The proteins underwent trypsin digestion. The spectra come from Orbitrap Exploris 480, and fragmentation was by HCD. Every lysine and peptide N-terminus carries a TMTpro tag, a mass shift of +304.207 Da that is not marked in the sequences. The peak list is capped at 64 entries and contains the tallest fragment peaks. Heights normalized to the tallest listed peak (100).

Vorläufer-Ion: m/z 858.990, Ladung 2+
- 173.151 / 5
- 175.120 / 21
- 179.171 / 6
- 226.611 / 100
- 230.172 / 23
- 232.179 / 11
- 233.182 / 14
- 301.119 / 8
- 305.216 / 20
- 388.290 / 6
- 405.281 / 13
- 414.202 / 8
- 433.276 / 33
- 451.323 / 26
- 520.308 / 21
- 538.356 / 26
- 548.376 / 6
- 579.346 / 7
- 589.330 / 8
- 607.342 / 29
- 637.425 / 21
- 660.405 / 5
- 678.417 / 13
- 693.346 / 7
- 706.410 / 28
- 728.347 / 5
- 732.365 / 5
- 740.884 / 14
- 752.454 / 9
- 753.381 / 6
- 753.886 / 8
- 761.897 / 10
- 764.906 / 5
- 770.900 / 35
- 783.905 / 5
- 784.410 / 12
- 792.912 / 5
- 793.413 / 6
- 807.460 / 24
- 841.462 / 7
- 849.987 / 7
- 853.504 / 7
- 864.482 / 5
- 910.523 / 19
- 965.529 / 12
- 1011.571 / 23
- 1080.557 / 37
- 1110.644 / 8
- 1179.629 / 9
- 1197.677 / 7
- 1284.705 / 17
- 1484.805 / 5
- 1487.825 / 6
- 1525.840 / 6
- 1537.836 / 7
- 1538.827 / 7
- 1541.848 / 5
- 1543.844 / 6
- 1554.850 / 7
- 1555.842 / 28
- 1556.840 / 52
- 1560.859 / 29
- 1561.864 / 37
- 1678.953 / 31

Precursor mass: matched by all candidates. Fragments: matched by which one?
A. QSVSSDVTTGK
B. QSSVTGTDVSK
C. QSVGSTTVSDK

Option: B; peptide: QSSVTGTDVSK. Ion types: b and y; matched: 7 for A, 19 for B and 9 for C.

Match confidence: 0.99
Peak annotations:
305.216 whole tag
405.281 a1
433.276 b1
451.323 y1
520.308 b2
538.356 y2
579.346 a3
589.330 b3-H2O
607.342 b3
637.425 y3
678.417 a4
706.410 b4
752.454 y4
807.460 b5
849.987 parent-H2O^2
853.504 y5
864.482 b6
910.523 y6
965.529 b7
1011.571 y7
1080.557 b8
1110.644 y8
1179.629 b9
1197.677 y9
1284.705 y10